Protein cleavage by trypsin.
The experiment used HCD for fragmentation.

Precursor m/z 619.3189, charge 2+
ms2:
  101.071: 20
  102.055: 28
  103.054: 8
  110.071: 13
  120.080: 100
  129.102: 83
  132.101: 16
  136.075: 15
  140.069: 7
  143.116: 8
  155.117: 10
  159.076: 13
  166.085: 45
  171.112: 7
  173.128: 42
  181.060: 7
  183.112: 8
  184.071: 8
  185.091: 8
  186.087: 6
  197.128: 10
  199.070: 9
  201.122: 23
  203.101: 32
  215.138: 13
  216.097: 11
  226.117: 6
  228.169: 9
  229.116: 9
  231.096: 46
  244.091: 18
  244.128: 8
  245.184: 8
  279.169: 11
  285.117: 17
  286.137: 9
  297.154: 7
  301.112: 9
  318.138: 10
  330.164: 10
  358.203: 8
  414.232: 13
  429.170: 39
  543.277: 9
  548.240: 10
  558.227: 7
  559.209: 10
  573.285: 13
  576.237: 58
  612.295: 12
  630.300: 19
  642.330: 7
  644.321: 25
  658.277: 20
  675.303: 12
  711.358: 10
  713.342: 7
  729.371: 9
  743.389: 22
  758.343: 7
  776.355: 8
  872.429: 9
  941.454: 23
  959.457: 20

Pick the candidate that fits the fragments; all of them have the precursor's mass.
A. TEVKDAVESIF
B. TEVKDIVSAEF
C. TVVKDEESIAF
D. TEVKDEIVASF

Answer: A, TEVKDAVESIF. Matched b and y fragment ions: 9 for A, 4 for B, 2 for C and 4 for D.

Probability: 99%
Explained peaks:
ion	m/z
immonium F	120.08
b2	231.10
y1	166.09
a2	203.10
immonium E	102.06
b6	644.32
b9-H2O	941.45
b7	743.39
b9	959.46
b5	573.29
internal VKDA	414.23
y2	279.17
b3	330.16
b8	872.43
internal DAV	286.14